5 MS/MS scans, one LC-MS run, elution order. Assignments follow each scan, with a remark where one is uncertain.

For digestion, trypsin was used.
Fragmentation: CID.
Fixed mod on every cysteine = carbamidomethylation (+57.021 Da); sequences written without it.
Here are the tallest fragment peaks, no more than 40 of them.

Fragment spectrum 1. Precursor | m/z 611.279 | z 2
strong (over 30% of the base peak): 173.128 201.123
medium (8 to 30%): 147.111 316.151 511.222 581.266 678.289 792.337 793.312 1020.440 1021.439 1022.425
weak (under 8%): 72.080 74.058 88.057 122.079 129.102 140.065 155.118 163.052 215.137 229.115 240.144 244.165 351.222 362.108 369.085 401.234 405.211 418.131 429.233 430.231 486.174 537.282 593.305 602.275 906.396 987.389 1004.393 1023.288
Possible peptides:
#1 TVDLN[+0.9840]NCQEK: very likely
Peak annotations:
173.128	a2
201.123	b2
316.151	b3
1021.439	y8
793.312	y6
147.111	y1
511.222	y8++
678.289	y5
72.080	V immonium
129.102	y1-H2O
429.233	b4
602.275	p-H2O++
906.396	y7
1004.393	y8-NH3

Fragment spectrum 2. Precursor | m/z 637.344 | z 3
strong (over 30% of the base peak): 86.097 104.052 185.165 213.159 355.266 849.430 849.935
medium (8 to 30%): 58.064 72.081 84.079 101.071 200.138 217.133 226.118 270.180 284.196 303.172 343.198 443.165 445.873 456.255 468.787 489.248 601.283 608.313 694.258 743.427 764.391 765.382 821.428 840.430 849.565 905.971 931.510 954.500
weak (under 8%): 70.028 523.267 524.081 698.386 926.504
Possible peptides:
#1 VIGINTNMIQAGLEAHTK: very likely
Peak annotations:
86.097	L/I immonium
185.165	a2
213.159	b2
849.935	y16++ 13C
104.052	M immonium
849.430	y16++
270.180	b3
72.081	V immonium
905.971	y17++
84.079	K-NH3 immonium
840.430	y16-H2O++
954.500	y9
284.196	IGI internal
456.255	y4
764.391	y14++
101.071	Q immonium
698.386	y6

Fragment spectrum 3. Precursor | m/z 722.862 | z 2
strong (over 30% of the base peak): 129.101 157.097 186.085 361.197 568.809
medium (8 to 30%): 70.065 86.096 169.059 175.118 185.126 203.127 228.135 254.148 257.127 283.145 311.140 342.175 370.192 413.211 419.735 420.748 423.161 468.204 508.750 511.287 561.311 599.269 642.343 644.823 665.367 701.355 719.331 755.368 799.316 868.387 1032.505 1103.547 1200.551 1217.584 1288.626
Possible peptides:
#1 [+43.0058]-IANADNLESIWR: very likely
Peak annotations:
157.097	b1
129.101	a1
186.085	AN internal
361.197	y2
175.118	y1
644.823	y11++
228.135	b2
755.368	b7
561.311	y4
1288.626	y11
342.175	b3
1200.551	y10-NH3
1217.584	y10
1032.505	y8
413.211	b4
86.096	L/I immonium
1103.547	y9

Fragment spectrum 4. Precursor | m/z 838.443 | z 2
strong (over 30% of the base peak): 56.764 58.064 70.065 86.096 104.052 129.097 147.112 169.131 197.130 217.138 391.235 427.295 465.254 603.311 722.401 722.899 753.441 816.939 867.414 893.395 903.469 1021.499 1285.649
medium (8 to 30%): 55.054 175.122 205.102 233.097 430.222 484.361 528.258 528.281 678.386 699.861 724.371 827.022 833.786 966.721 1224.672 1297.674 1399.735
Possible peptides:
#1 MTPVLLPEAVPDIMK + a sodium ion in place of a proton (+21.982 Da) (site open): long shot
Peak annotations:
722.899	y13++ 13C
70.065	P immonium
722.401	y13++
104.052	M immonium
1021.499	y9
147.112	y1
86.096	L/I immonium
391.235	y3
1285.649	b12
724.371	y6
233.097	b2
205.102	a2

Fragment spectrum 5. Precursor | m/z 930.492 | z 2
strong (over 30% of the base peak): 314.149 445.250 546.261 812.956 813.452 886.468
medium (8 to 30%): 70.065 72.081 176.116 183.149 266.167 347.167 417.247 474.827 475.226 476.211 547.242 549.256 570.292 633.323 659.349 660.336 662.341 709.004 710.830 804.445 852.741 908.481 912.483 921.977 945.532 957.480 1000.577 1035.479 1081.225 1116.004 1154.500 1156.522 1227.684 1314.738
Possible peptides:
#1 FSPLTSN[+0.9840]LINLLAENGR: toss-up
#2 FSPLTSNLINLLAEN[+0.9840]GR: long shot
The site of the modification is ambiguous.
Peak annotations (first sequence):
813.452	y15++
314.149	b3-H2O
445.250	b4
886.468	y8
546.261	y5
475.226	y4
659.349	y6
70.065	P immonium
804.445	y15-H2O++
633.323	b6
921.977	p-NH3++
1227.684	y11
1314.738	b12
957.480	b9-NH3